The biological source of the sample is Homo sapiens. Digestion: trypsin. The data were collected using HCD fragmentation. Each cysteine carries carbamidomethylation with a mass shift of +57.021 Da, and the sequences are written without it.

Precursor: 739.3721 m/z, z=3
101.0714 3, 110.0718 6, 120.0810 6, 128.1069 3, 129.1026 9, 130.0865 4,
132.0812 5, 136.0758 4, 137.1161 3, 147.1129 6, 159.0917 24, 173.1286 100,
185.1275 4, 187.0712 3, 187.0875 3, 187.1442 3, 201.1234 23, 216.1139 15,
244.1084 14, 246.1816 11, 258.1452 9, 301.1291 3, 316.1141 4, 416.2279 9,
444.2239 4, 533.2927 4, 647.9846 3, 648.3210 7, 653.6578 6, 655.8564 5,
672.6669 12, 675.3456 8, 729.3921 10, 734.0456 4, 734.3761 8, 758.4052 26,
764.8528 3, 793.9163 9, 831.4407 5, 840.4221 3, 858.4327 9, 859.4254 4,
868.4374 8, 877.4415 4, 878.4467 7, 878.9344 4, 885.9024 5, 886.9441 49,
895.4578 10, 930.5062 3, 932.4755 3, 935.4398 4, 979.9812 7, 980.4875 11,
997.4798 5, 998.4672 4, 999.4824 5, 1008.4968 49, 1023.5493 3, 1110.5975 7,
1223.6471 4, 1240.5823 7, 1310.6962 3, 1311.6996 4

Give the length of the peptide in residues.
It contains 20 residues.

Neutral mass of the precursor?
2215.094 Da, found by subtracting 1.00728 from the m/z and multiplying the difference by 3.

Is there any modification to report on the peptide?
Negative.

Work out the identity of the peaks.
147.11  y(1)
246.18  y(2)
533.29  y(5)
758.41  y(7)
895.46  y(8)
1023.55  y(9)
1110.60  y(10)
1310.70  y(12)
655.86  y(12) 2+
729.39  y(13) 2+
793.92  y(14) 2+
858.43  y(15) 2+
886.94  y(16) 2+
979.98  y(17) 2+
653.66  y(17) 3+
1008.50  y(18) 2+
672.67  y(18) 3+
201.12  b(2)
258.15  b(3)
444.22  b(4)
129.10  y(1)-H2O
130.09  y(1)-NH3
999.48  y(18)-H2O 2+
173.13  a(2)
416.23  a(4)
187.07  internal-GE
216.11  internal-GW-CO
244.11  internal-GW
301.13  internal-GWG
316.11  internal-GEE
101.07  imm. Q
110.07  imm. H
120.08  imm. F
159.09  imm. W
980.49  y(17) 2+ isotope
1311.70  y(12) isotope

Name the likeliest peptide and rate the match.
SIGWGEEFSLSKHPQGTEVK - almost certain